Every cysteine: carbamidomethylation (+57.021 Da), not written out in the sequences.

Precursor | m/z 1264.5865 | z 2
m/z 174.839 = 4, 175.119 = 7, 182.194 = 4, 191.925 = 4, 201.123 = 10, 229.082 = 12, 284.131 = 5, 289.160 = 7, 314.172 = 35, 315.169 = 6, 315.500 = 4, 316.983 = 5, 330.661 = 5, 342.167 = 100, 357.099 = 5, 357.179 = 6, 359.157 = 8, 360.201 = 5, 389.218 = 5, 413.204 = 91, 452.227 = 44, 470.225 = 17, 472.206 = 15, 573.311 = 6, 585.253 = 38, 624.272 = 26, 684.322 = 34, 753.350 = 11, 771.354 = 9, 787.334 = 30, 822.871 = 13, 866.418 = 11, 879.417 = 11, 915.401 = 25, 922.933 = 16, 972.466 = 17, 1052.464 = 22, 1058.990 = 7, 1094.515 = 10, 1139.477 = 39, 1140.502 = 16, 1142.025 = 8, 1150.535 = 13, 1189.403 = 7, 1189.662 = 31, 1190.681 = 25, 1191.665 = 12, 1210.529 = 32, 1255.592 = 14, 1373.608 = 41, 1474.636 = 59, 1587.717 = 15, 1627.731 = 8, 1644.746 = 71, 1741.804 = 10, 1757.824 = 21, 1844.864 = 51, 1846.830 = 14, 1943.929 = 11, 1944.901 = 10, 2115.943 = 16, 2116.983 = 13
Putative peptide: [+42.0106]-ADIAGDVSLGLTYASHQYGDYNR, confident, 99%
Chemical formula: C110H162N30O39; Matched intensity: 81%; Bond coverage: 20 of 22; Observed mass: 2527.158 Da; Order taken from the database: A1-D2, G19-D20
Fragment assignments: 175.119 y1 | 289.160 y2 | 452.227 y3 | 624.272 y5 | 787.334 y6 | 915.401 y7 | 1052.464 y8 | 1139.477 y9 | 1210.529 y10 | 1373.608 y11 | 1474.636 y12 | 1587.717 y13 | 1644.746 y14 | 822.871 y14++ | 1757.824 y15 | 879.417 y15++ | 1844.864 y16 | 922.933 y16++ | 1943.929 y17 | 972.466 y17++ | 1150.535 y21++ | 229.082 b2 | 342.167 b3 | 413.204 b4 | 470.225 b5 | 585.253 b6 | 684.322 b7 | 771.354 b8 | 1627.731 y14-NH3 | 1142.025 y21-NH3++ | 753.350 b8-H2O | 866.418 b9-H2O | 1944.901 b19-NH3 | 314.172 a3 | 1255.592 p-H2O++ | 201.123 internal SL | 357.179 internal DIAG | 359.157 internal GDVS

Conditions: The sample was taken from Fusarium graminearum. Protein digestion was performed with trypsin. MS instrument: Q Exactive.